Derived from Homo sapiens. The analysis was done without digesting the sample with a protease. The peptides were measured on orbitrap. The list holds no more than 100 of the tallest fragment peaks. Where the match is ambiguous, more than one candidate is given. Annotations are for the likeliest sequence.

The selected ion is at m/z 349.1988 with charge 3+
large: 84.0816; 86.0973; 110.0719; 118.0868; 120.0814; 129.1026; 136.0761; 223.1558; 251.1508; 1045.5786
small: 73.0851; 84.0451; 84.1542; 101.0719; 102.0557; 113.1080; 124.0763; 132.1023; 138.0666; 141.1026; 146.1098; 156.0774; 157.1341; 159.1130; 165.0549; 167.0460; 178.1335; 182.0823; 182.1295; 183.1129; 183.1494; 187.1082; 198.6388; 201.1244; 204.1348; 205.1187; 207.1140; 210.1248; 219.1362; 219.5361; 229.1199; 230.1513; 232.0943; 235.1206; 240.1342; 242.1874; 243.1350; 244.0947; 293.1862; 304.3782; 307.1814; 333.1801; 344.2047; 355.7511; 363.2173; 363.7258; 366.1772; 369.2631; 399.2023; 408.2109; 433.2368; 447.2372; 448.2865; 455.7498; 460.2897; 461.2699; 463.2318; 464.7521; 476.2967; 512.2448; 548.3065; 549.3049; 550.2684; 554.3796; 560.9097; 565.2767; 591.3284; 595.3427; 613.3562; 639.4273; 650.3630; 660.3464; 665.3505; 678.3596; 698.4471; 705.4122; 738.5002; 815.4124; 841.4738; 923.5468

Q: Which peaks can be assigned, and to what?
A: 84.08 K-NH3 immonium, 86.10 L/I immonium, 110.07 H immonium, 118.09 y(1), 187.11 y(2)-H2O, 201.12 ID-CO internal, 205.12 y(2), 223.16 a(2), 229.12 ID internal, 235.12 PH internal, 242.19 IK internal, 251.15 b(2), 307.18 b(5)++, 363.22 KPH internal, 363.73 b(6)++, 366.18 HID internal, 433.24 y(4), 455.75 b(8)-H2O++, 463.23 PHID internal, 464.75 b(8)++, 476.30 b(4), 595.34 b(5)-H2O, 613.36 b(5), 841.47 b(7), 1045.58 prec

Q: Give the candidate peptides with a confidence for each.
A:
1. HIKPHIDSV (confident)